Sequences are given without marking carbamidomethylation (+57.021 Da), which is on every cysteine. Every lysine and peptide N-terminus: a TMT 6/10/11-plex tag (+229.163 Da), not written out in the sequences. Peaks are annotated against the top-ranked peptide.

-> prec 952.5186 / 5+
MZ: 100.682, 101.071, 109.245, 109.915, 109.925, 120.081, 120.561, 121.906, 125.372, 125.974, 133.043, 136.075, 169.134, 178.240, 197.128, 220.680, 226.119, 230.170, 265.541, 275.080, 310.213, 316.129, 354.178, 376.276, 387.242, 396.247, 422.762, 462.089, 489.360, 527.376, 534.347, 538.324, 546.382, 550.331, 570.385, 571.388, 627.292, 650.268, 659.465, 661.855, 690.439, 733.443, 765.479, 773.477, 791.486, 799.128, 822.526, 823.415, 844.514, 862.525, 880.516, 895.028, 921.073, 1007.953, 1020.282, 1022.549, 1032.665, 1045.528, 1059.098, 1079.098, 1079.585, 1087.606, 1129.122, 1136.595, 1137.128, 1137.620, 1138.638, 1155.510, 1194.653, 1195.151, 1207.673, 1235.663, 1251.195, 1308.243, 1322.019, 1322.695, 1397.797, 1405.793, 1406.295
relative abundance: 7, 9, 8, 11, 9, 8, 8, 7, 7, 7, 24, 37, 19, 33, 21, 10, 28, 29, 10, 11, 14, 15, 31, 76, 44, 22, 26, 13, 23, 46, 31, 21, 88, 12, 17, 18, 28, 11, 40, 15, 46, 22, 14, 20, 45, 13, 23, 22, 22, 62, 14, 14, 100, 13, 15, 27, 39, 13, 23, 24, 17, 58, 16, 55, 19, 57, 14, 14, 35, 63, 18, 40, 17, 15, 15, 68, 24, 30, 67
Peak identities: 376.276 = y1, 489.360 = y2, 546.382 = y3, 659.465 = y4, 822.526 = y5, 1032.665 = y7, 765.479 = y11^2+, 1059.098 = y16^2+, 1087.606 = y17^2+, 1137.128 = y18^2+, 1194.653 = y19^2+, 1251.195 = y20^2+, 1405.793 = y23^2+, 527.376 = b3, 690.439 = b4, 791.486 = b5, 862.525 = b6, 1022.549 = b7, 1079.585 = b8, 1136.595 = b9, 1235.663 = b10, 1322.695 = b11, 1079.098 = y17-NH3^2+, 773.477 = b5-H2O, 844.514 = b6-H2O, 1207.673 = a10, 169.134 = int. PV-CO, 197.128 = int. PV, 226.119 = int. PQ, 275.080 = int. CGG, 310.213 = int. LPV, 354.178 = int. PQQ, 538.324 = int. PVLLD, 627.292 = int. PQQCL, 101.071 = imm(Q), 133.043 = imm(C(cam)), 136.075 = imm(Y), 230.170 = intact tag, 1195.151 = y19^2+ iso1, 1406.295 = y23^2+ iso1
Candidate: LALYTACGGVSPQQCLPVLLDVGTNNEELLRDPLYIGLK, probability 99%
Modifications: only the fixed ones
Formula: C207[13C]8H351N51[15N]2O63S2
Share of listed intensity explained: 65%
Cleavages seen: 22 of 38
Protein match: Malic enzyme (ME3, A0ABI7YKI8)
Location: 307-345
Taxon: Felis catus
Order not fixed by the main ion series: L1-L3, P12-L16, P17-L19, T24-E28, L29-D32, P33-L34

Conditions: The sample is from Felis catus. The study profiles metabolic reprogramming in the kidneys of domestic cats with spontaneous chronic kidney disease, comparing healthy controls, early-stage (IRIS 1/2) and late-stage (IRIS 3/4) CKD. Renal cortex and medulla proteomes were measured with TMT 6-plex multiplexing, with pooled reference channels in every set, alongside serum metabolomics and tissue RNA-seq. Sample details: material: kidney medulla. The enzyme used for digestion was trypsin. Source instrument: Orbitrap Fusion Lumos.